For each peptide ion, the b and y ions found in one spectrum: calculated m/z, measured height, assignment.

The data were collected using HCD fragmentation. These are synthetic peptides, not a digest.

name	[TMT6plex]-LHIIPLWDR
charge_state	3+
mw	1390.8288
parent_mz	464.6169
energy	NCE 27
      M/Z     int %       Ion
 175.1190        16        y1
 240.6602        15      b2++
 290.1459         2        y2
 297.2023        19      b3++
 343.2543        11        b1
 343.6847        19      y5++
 353.7443         2      b4++
 476.2252        16        y3
 480.3132       100        b2
 589.3093        12        y4
 593.3973        44        b3
 686.3621        94        y5
 706.4813         9        b4
 799.4461         6        y6
//

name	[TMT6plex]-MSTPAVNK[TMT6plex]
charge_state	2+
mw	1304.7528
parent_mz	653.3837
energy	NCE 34
      M/Z     int %       Ion
 361.2107        84        b1
 376.2757        43        y1
 379.2421        10      y5++
 429.7660         2      y6++
 448.2427        60        b2
 490.3187        60        y2
 549.2904       100        b3
 589.3871        24        y3
 660.4242         9        y4
 717.3802        19        b5
 757.4769        99        y5
 816.4487        17        b6
 858.5247        16        y6
 930.4916         8        b7
 945.5566        28        y7
//

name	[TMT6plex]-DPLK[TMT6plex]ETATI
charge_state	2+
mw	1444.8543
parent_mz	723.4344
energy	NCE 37
      M/Z     int %       Ion
 132.1019         1        y1
 233.1496         5        y2
 345.1971       100        b1
 442.2499         3        b2
 456.7996        14      b4++
 521.3209        27      b5++
 551.3395         2      y8++
 555.3340         7        b3
 571.8447        37      b6++
 607.3633        37      b7++
 657.8871        24      b8++
 891.5349         9        y6
1004.6190         2        y7
1041.6345         2        b5
1101.6716        46        y8
1213.7192         1        b7
//

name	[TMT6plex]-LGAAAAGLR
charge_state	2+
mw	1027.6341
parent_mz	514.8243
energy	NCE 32
      M/Z     int %       Ion
 175.1190        89        y1
 244.1530         3      y5++
 288.2030         6        y2
 343.2543        47        b1
 345.2245         3        y3
 400.2757        11        b2
 416.2616         6        y4
 471.3128        19        b3
 487.2987        10        y5
 542.3500        32        b4
 558.3358        13        y6
 613.3871        55        b5
 629.3729        10        y7
 684.4242        44        b6
 686.3944        93        y8
 741.4457       100        b7
 854.5297        39        b8
//

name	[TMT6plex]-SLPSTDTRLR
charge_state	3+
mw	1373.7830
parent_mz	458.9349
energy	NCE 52
      M/Z     int %       Ion
 175.1190        48        y1
 222.6557         4      y3++
 273.1795        29      y4++
 288.2030        33        y2
 317.2022       100        b1
 430.2863        42        b2
 473.2592         1      y8++
 527.3391         1        b3
 545.3518         2        y4
//

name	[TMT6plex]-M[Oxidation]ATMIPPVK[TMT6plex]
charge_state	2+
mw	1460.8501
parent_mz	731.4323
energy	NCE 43
      M/Z     int %       Ion
 335.2285         2      y4++
 376.2757        36        y1
 377.2056         5        b1
 448.2427         2        b2
 457.2907         5      y6++
 475.3441         7        y2
 549.2904         7        b3
 572.3969        34        y3
 669.4497       100        y4
 680.3309        12        b4
 782.5338         3        y5
 793.4150         3        b5
 913.5742         2        y6
//

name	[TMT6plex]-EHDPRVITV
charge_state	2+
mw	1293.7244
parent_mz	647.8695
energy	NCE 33
      M/Z     int %       Ion
 359.2128         4        b1
 496.2717         2        b2
 611.2986       100        b3
 684.4403        96        y6
//

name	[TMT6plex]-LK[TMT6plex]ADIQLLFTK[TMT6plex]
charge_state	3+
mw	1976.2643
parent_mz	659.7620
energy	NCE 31
      M/Z     int %       Ion
 312.6996         1      y3++
 343.2543         2        b1
 350.7597         2      b2++
 376.2757        14        y1
 386.2783         2      b3++
 443.7917        96      b4++
 477.3234        34        y2
 489.8129         1      y6++
 500.3338        16      b5++
 564.3631        78      b6++
 620.9051       100      b7++
 624.3918        67        y3
 677.4471        83      b8++
 737.4759        43        y4
 750.9813        20      b9++
 801.5052         6     b10++
 818.0159         4     y10++
 850.5599        20        y5
 886.5762         5        b4
 978.6185         8        y6
 999.6603         4        b5
1091.7026        29        y7
1127.7189         5        b6
1206.7295         1        y8
1240.8030         3        b7
1353.8870         1        b8
//

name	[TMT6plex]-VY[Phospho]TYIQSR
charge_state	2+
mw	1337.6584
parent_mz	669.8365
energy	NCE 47
      M/Z     int %       Ion
 175.1190       100        y1
 262.1510        37        y2
 329.2386        64        b1
 390.2096        27        y3
 503.2936        14        y4
 572.2683        44        b2
 666.3569        10        y5
 673.3160        48        b3
 767.4046         7        y6
 836.3793        21        b4
 949.4634         3        b5
1010.4343         4        y7
//

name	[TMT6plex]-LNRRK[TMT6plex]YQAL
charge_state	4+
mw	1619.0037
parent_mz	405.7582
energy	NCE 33
      M/Z     int %       Ion
 132.1019        45        y1
 203.1390        14        y2
 257.1713         5     b4+++
 307.2028         5      b3++
 343.2543         6        b1
 376.2573         5     b5+++
 388.5785         8     y7+++
 426.5928        11     y8+++
 430.6117       100     b6+++
 457.2972         5        b2
 473.2979        30     b7+++
 496.9770        15     b8+++
 504.3136         6      y6++
 709.4432         3      b7++
//

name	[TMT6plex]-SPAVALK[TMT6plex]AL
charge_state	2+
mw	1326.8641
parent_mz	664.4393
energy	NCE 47
      M/Z     int %       Ion
 317.2022       100        b1
 414.2550         5        b2
 485.2921        58        b3
 560.3969        32        y3
 563.3734         4      b7++
 584.3605        51        b4
 598.8920         1      b8++
 655.3976        47        b5
 673.4810        16        y4
 744.5181        19        y5
 768.4817        12        b6
 843.5865         5        y6
 914.6236         4        y7
1011.6764         8        y8
//

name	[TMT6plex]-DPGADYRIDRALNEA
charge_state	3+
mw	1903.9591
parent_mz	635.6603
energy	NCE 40
      M/Z     int %       Ion
 219.0975         1        y2
 333.1405         2        y3
 345.1971        93        b1
 442.2499         2        b2
 499.2714        10        b3
 502.7536         4      b7++
 529.2911         2      y9++
 559.2956         1      b8++
 570.3085        12        b4
 610.8228       100     y10++
 616.8091         6      b9++
 673.3628        12        y6
 685.3354        62        b5
 780.8919        25     y14++
 788.3897         4        y7
 848.3987         1        b6
 901.4738         8        y8
//

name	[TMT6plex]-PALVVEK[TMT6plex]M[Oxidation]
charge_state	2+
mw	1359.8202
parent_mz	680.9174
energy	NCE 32
      M/Z     int %       Ion
 166.0532         4        y1
 398.2601        67        b2
 511.3441       100        b3
 523.3112        17        y2
 598.3943        82      b7++
 610.4125        92        b4
 652.3537        22        y3
 709.4810        58        b5
 751.4221        31        y4
 838.5236        68        b6
 850.4905        29        y5
 963.5746        18        y6
1034.6117         8        y7
//

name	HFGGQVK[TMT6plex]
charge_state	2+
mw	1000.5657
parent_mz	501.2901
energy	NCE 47
      M/Z     int %       Ion
 285.1346        92        b2
 376.2757       100        y1
 475.3441        38        y2
 603.4027         6        y3
 660.4242        12        y4
 717.4457        37        y5
 864.5141        10        y6
//